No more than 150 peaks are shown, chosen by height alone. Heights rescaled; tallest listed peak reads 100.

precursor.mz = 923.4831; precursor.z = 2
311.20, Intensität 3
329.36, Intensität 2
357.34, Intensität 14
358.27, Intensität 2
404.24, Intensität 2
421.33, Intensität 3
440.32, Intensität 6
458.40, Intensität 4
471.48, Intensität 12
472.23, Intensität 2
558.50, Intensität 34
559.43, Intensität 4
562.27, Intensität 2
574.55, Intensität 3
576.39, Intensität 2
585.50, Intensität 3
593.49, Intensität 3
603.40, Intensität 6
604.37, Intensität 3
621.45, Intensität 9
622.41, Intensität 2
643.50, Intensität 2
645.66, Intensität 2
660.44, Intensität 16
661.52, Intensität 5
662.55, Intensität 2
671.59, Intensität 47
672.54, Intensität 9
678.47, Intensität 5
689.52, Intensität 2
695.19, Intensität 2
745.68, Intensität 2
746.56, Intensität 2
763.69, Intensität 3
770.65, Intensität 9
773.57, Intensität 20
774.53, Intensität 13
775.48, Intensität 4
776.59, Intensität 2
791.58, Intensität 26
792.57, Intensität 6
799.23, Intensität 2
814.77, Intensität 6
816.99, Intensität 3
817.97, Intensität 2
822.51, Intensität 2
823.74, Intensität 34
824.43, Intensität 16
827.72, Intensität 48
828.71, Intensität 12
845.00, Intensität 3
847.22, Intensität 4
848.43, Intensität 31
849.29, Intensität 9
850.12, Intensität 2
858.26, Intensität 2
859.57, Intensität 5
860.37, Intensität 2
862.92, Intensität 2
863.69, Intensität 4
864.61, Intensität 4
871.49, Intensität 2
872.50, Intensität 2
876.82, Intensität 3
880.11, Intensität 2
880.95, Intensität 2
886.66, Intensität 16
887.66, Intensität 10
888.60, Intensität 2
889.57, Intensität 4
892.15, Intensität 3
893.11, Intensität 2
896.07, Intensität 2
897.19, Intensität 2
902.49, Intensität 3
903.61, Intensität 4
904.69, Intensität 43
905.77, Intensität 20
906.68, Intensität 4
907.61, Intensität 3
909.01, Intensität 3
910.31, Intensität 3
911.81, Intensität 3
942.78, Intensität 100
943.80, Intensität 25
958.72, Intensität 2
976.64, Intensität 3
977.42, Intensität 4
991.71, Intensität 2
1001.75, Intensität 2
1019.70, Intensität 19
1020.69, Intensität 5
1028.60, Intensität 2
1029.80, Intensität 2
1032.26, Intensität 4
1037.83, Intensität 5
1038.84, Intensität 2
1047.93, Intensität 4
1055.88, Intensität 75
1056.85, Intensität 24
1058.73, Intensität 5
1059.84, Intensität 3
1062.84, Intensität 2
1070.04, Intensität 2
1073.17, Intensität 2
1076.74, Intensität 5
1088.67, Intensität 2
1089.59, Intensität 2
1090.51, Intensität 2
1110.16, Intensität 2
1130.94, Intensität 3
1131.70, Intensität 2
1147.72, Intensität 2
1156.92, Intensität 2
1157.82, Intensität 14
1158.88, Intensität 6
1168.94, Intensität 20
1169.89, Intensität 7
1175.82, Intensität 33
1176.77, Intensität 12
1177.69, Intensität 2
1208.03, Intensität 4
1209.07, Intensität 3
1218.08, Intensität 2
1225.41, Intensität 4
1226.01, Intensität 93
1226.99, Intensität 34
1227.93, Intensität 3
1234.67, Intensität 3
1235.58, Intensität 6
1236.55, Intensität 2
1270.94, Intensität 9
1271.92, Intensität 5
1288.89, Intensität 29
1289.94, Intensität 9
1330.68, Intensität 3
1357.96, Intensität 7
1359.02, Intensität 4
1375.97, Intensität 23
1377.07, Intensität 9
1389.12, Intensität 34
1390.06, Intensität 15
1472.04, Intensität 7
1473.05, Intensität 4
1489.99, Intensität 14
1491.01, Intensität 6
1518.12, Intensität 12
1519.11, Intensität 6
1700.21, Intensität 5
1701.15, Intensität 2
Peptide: EAQEYGLIDGVISNPLK - 0.99
Modifications: none
Matched intensity: 77%
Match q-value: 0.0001
From protein: ATP-dependent Clp protease proteolytic subunit (SELMODRAFT_57153, D8QXZ9)
Organism: Selaginella moellendorffii
Order taken from the database: E1-A2, P15-K17
Ions assigned: 329.36: b3, 357.34: y3, 358.27: y3 M+1, 440.32: b4-H2O, 458.40: b4, 471.48: y4, 558.50: y5, 559.43: y5 M+1, 593.49: a5, 603.40: b5-H2O, 621.45: b5, 622.41: b5 M+1, 660.44: b6-H2O, 671.59: y6, 672.54: y6 M+1, 678.47: b6, 763.69: a7, 770.65: y7, 773.57: b7-H2O, 791.58: b7, 792.57: b7 M+1, 823.74: y15 2+, 827.72: y8, 828.71: y8 M+1, 886.66: b8-H2O, 904.69: b8, 905.77: b8 M+1, 942.78: y9, 943.80: y9 M+1, 991.71: a9, 1001.75: b9-H2O, 1019.70: b9, 1020.69: b9 M+1, 1037.83: y10-H2O, 1055.88: y10, 1056.85: y10 M+1, 1058.73: b10-H2O, 1076.74: b10, 1157.82: b11-H2O, 1168.94: y11, 1169.89: y11 M+1, 1175.82: b11, 1176.77: b11 M+1, 1208.03: y12-H2O, 1209.07: y12-H2O M+1, 1226.01: y12, 1226.99: y12 M+1, 1270.94: b12-H2O, 1288.89: b12, 1289.94: b12 M+1, 1357.96: b13-H2O, 1375.97: b13, 1377.07: b13 M+1, 1389.12: y13, 1390.06: y13 M+1, 1472.04: b14-H2O, 1489.99: b14, 1491.01: b14 M+1, 1518.12: y14, 1519.11: y14 M+1

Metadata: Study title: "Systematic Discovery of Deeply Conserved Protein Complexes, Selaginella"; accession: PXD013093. The biological source of the sample is Selaginella moellendorffii. Sample details: run type: fraction series; material: green tissue; extract: native protein extract, size exclusion chromatography; fraction: SEC fraction 20. The proteins had been digested by trypsin. The instrument used was Orbitrap Fusion Lumos. Fragment m/z values are accurate only to about 0.5.